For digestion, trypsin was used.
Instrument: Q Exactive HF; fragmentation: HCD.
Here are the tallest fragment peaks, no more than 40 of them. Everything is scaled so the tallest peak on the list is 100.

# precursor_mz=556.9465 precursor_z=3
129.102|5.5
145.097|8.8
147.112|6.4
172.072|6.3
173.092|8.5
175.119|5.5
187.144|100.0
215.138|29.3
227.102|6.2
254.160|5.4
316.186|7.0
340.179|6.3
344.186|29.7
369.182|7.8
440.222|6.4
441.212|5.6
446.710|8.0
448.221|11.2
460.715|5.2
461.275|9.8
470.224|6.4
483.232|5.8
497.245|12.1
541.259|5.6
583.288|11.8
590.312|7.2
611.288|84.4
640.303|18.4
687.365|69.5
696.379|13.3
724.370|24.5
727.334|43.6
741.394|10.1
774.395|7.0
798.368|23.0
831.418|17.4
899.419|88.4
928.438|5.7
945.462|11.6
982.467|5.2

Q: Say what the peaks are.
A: 129.102 y1-H2O, 145.097 y3²⁺, 147.112 y1, 172.072 internal GN, 173.092 internal TA, 227.102 internal PE, 254.160 b2, 344.186 y7²⁺, 440.222 b4, 448.221 b9²⁺, 461.275 y5, 470.224 internal PETAA, 497.245 b5, 541.259 internal PETAAA, 590.312 y6, 611.288 b6, 687.365 y7, 696.379 a7, 724.370 b7, 774.395 y8, 831.418 y9, 928.438 y10-NH3, 945.462 y10, 982.467 b10

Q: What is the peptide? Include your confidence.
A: RPDAGNINGSPETAAAK (confidence 0.99)

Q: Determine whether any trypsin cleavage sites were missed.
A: Count: 0.

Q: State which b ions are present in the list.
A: b2, b4, b5, b6, b7, b9 and b10.

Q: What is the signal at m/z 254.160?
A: The identity of the m/z 254.160 peak is b2: the first 2 residues (RP), charge 1+.